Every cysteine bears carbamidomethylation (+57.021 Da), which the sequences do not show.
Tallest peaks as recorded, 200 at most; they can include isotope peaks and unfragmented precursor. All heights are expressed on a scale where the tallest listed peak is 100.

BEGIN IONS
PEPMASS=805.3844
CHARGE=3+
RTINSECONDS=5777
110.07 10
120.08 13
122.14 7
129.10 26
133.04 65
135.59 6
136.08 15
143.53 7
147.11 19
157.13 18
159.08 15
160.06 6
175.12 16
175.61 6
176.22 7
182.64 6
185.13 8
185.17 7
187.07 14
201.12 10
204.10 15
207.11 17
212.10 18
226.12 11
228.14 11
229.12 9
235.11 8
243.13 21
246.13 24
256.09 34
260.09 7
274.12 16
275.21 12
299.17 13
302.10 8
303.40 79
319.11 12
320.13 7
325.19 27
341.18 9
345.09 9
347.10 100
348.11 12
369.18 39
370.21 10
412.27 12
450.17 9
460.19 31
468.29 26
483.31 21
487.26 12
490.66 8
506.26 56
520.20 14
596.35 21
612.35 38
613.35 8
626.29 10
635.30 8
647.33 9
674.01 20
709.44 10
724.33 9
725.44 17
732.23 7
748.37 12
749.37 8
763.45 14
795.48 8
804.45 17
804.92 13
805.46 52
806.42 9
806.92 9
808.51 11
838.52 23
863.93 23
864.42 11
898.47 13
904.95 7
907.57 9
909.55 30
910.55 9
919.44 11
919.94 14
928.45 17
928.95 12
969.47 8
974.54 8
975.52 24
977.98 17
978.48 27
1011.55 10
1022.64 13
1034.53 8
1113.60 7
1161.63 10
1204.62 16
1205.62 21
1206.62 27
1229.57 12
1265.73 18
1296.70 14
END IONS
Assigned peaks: y1 +K (147.11), y2 +K (275.21), y3 +H (412.27), y4 +A (483.31), y5 +E (612.35), y6 +I (725.44), y7 +L (838.52), y8 +A (909.55), y9 +L (1022.64), y11 +NC (1296.70), y15++ (863.93), y16++ +E (928.45), y17++ +V (977.98), y18++ +I (1034.53), b2 +DA (187.07), b3 +C (347.10), b4 +I (460.19), y1-H2O (129.10), y16-H2O++ (919.44), y16-NH3++ (919.94), y17-NH3++ (969.47), a2 (159.08), a3 (319.11), internal-EN(+0.98)G (302.10), imm H (110.07), imm C(cam) (133.04), b3 M+1 (348.11), y5 M+1 (613.35), y15++ M+1 (864.42), y8 M+1 (910.55), y16++ M+1 (928.95), y17++ M+1 (978.48)
Proposed peptide: DACIVEN(+0.98)GEENCLALIEAHKK
Confidence: 0.90
Could also be: -
Mods: deamidation on N7; Calculated monoisotopic mass: 2413.1254 Da; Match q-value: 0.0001; Precursor neutral mass: 2413.131 Da; Residues whose order the peaks leave open: D1-A2, N7-E10, N11-C12

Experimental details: The sample comes from Drosophila melanogaster. Enzyme: trypsin. Note that fragmentation was by HCD.